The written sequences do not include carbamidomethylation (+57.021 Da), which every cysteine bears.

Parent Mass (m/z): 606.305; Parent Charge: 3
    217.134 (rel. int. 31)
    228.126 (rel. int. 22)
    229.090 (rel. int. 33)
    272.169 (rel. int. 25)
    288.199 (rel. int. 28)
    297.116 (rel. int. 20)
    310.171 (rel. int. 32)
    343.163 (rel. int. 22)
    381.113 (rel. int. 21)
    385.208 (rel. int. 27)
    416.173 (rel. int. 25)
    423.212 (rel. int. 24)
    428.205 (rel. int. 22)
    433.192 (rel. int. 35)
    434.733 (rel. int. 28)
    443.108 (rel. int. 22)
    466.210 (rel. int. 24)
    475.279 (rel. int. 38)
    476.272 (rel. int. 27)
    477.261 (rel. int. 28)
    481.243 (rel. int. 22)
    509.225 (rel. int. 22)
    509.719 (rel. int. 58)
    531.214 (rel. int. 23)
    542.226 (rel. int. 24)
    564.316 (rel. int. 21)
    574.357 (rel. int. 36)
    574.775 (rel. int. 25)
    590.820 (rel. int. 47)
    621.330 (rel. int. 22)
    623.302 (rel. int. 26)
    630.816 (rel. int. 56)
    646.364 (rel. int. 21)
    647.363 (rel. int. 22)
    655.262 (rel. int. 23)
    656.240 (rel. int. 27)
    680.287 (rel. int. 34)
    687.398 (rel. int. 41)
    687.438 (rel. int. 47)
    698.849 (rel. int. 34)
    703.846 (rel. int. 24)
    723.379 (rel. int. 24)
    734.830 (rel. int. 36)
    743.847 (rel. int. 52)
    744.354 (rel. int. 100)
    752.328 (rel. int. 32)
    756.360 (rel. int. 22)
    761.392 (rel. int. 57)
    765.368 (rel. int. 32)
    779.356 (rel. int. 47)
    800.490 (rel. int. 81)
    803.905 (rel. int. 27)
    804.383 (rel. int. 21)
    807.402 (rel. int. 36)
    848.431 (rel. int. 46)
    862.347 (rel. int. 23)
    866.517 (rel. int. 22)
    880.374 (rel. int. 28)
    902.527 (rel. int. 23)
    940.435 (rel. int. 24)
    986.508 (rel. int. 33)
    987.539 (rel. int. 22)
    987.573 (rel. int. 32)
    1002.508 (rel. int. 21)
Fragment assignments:
687.398	y6+
800.490	y7+ +L
680.287	b6+
880.374	b8+ +AE
509.225	b9++ +H
743.847	b13++
779.356	b14++ +A
862.347	b8-H2O+
734.830	b13-H2O++
Peptide candidates:
1) HGNLEEAEHLLQDAIK (confidence 0.90)
Modifications: none; Formula: C78H125N23O27; Calculated monoisotopic mass: 1815.9115 Da; Bonds covered: 6 of 15; Protein match: Pre-mRNA-processing factor 39 (PRPF39, Q86UA1)

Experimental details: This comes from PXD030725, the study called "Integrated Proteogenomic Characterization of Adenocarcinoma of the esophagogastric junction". Species of origin: Homo sapiens. Conditions of this sample: material: esophagogastric junction tissue. Proteins were subjected to digestion with trypsin. Spectra were acquired on autoflex.